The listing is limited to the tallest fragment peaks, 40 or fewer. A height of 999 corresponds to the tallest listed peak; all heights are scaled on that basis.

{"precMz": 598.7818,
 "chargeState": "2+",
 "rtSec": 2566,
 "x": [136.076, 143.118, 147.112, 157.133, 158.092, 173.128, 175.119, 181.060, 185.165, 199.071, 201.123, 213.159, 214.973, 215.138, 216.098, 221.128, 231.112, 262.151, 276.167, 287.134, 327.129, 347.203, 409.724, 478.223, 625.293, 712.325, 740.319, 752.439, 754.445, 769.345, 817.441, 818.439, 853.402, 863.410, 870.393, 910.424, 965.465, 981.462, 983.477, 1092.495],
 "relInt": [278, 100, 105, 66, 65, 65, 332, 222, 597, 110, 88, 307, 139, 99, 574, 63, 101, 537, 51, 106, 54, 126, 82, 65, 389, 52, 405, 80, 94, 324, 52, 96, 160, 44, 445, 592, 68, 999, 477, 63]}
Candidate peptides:
- SQAGLDFTDSR, probability 99%
Calculated monoisotopic mass: 1195.5469 Da
Precursor mass error: +1.8 ppm
Share of listed intensity explained: 51%
Backbone bonds with an ion: 8 of 10
Order not fixed by the main ion series: S1-Q2, T8-D9
Identified fragments: 158.092 y1-NH3, 175.119 y1, 199.071 b2-NH3, 216.098 b2, 262.151 y2, 287.134 b3, 327.129 b4-NH3, 478.223 y4, 625.293 y5, 740.319 y6, 853.402 y7, 910.424 y8, 981.462 y9, 1092.495 y10-NH3

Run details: The protease here was trypsin. Recorded on Q Exactive.